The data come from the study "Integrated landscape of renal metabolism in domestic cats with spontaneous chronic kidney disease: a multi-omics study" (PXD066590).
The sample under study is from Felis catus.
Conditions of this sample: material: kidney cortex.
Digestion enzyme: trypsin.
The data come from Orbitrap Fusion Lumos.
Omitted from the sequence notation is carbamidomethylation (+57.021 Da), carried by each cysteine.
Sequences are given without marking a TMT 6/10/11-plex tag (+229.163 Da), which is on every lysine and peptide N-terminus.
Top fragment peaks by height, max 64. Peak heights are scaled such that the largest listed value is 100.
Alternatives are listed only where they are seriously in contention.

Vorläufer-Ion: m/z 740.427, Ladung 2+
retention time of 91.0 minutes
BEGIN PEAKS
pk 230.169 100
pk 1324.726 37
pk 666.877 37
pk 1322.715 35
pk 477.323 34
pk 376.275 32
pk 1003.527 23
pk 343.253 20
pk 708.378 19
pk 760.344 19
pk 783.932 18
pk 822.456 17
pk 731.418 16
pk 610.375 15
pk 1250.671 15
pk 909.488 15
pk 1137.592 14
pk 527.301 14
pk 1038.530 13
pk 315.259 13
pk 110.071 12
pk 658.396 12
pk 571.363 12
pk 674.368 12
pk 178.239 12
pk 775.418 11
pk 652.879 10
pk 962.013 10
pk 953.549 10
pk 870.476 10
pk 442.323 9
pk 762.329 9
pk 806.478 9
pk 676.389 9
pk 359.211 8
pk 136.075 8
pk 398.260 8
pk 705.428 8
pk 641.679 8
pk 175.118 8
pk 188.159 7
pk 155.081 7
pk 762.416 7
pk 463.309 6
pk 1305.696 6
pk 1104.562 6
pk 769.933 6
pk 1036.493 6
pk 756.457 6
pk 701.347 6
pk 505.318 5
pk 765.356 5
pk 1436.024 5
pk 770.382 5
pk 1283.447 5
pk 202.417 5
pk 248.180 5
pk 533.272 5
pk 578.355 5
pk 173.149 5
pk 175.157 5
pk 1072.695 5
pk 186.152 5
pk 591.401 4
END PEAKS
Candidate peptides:
* IVESPDFSK (0.99)
Chemical formula: C62[13C]8H112N12[15N]2O20
Calculated mass: 1478.8386 Da
Explained intensity: 39%
Cleavages seen: 7 of 8
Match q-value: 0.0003
Annotated peaks:
intact tag 230.169
y(1) 376.275
b(1) 343.253
y(4)-NH3 708.378
y(5) 822.456
parent-H2O++ 731.418
y(3) 610.375
y(6) 909.488
y(8) 1137.592
y(7) 1038.530
a(1) 315.259
b(4) 658.396
b(3) 571.363
b(6) 870.476
b(2) 442.323
y(2) 463.309